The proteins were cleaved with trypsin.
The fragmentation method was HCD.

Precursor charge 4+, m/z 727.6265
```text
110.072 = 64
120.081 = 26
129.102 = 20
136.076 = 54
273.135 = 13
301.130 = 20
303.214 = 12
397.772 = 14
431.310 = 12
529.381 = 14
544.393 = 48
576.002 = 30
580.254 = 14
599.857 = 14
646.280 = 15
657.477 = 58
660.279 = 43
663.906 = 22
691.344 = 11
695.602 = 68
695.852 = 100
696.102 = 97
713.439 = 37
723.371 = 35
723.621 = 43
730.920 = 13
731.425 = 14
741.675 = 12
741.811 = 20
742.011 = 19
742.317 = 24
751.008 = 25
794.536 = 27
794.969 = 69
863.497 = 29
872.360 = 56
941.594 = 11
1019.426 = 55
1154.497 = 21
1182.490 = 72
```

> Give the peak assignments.
303.214 is y2 +RK, 431.310 is y3 +K, 544.393 is y4 +L, 657.477 is y5 +L, 794.536 is y6 +H, 397.772 is y6 2+, 599.857 is y9 2+ +EQF, 663.906 is y10 2+ +K, 713.439 is y11 2+ +V, 794.969 is y12 2+ +Y, 863.497 is y13 2+ +H, 576.002 is y13 3+, 580.254 is b4, 872.360 is b6 +YE, 1019.426 is b7 +F, 1182.490 is b8 +Y, 660.279 is b9 2+ +H, 741.811 is b10 2+ +Y, 751.008 is b16 3+, 129.102 is y1-H2O, 1154.497 is a8, 723.371 is prec-NH3 4+, 273.135 is internal YH-CO, 301.130 is internal YH, 110.072 is Imm-H, 120.081 is Imm-F, 136.076 is Imm-Y, 723.621 is prec-NH3 4+ 13C, 742.317 is b10 2+ 13C

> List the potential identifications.
MRYEYEFYHYVKEQFHLLKRK
Conf.: high, 99%

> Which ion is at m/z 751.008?
m/z 751.008 is identified as b16 3+, representing the first 16 residues (MRYEYEFYHYVKEQFH), charge 3+.

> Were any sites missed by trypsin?
Missed cleavages: 4; C-terminal to R2, K12, K19 and R20.

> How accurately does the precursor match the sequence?
The mass error is +2.7 ppm, as the calculated m/z is 727.6245.